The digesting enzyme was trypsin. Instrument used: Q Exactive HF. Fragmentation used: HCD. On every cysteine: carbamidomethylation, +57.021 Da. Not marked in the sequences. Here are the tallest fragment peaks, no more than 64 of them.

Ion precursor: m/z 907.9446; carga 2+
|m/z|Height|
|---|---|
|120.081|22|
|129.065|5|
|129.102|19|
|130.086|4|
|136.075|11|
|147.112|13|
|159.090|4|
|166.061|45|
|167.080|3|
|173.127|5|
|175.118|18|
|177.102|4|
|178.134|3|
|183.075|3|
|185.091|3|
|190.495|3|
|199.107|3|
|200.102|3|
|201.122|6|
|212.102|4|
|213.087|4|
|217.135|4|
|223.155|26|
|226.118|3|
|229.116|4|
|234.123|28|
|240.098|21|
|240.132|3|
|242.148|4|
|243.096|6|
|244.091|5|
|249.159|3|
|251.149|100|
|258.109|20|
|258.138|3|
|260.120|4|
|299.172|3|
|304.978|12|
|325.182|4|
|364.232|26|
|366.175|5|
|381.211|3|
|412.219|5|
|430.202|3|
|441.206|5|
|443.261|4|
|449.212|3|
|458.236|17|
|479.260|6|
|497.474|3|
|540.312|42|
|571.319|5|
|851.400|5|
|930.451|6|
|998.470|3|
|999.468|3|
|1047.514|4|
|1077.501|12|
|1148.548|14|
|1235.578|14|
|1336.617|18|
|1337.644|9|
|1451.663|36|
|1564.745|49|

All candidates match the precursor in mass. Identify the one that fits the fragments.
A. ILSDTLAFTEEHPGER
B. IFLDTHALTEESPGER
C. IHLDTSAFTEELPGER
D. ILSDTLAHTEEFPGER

Final answer: C, IHLDTSAFTEELPGER.

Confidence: firm
Fragment matches:
175.118  y_1
458.236  y_4
571.319  y_5
930.451  y_8
1077.501  y_9
1148.548  y_10
1235.578  y_11
1336.617  y_12
1451.663  y_13
1564.745  y_14
851.400  y_15^2+
251.149  b_2
364.232  b_3
479.260  b_4
441.206  y_4-NH3
223.155  a_2
201.122  internal LD-CO
229.116  internal LD
366.175  internal HLD
120.081  Imm-F